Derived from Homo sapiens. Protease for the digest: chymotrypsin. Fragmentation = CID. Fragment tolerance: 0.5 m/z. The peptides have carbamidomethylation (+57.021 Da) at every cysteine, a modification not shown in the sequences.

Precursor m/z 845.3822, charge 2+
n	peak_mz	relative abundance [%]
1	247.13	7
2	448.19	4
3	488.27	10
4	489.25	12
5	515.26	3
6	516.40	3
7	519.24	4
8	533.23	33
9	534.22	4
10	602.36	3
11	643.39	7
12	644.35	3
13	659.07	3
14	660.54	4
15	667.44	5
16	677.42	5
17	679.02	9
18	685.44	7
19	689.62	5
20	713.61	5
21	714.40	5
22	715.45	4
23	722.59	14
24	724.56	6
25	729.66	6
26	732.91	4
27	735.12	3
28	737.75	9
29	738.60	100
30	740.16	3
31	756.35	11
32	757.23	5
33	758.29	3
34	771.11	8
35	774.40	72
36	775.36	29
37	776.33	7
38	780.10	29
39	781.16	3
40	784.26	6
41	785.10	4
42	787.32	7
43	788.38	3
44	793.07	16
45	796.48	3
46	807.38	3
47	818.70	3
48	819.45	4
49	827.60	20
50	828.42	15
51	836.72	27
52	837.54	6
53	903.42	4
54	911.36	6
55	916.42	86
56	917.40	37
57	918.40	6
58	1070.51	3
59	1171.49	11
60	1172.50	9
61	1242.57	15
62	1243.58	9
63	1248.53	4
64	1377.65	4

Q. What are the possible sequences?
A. LEASDRDEPGTANSDL 0.99

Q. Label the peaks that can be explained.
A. 916.42 = b8, 774.40 = y8, 917.40 = b8 13C, 780.10 = b15++ or y15-H2O++, 775.36 = y8 13C, 836.72 = precursor-H2O++, 1242.57 = b12, 722.59 = b14++, 1171.49 = b11, 756.35 = y8-H2O, 488.27 = a5, 1243.58 = b12 13C, 679.02 = b13++, 1172.50 = b11 13C, 787.32 = b7, 247.13 = y2, 757.23 = y8-H2O 13C, 677.42 = y7, 903.42 = y9, 519.24 = y5, 448.19 = y4, 788.38 = b7 13C, 1070.51 = b10, 602.36 = y6-H2O

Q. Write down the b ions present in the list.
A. b7, b8, b10, b11, b12, b13 and b14.

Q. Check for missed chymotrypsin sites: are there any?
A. It contains 1, located after L1.